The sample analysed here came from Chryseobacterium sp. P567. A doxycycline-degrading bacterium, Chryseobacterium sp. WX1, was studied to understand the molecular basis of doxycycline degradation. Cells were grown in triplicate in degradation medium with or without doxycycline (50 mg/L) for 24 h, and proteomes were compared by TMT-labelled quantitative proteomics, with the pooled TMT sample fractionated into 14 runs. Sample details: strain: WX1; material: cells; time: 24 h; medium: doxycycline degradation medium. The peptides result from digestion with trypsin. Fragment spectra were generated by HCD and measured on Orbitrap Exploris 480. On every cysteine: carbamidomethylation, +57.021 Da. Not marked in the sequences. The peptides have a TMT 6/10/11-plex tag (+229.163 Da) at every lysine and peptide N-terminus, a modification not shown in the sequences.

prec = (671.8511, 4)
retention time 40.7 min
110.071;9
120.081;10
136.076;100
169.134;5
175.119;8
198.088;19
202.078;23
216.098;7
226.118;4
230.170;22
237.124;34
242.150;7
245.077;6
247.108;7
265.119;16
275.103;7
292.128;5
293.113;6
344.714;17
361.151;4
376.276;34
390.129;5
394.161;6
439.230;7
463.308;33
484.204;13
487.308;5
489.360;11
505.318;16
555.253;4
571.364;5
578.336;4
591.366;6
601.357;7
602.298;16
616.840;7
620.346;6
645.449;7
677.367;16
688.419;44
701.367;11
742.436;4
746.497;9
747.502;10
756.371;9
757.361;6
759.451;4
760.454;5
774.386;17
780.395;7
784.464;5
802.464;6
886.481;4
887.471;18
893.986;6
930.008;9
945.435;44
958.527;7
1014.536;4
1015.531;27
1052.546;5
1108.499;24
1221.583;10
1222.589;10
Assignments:
mz,ion
376.276,y1
463.308,y2
591.366,y3
688.419,y4
344.714,y4++
802.464,y5
602.298,b3
701.367,b4
945.435,b6
1108.499,b7
1221.583,b8
198.088,QS-H2O internal
216.098,QS internal
226.118,PQ internal
245.077,ED internal
292.128,AYG internal
136.076,imm Y
230.170,tag ion
1222.589,b8 iso1
Assignment: ENEVEDYILVSAYGANPQSK
Certainty: confident, 99%
Modified residues: only the fixed ones | Intensity explained: 51%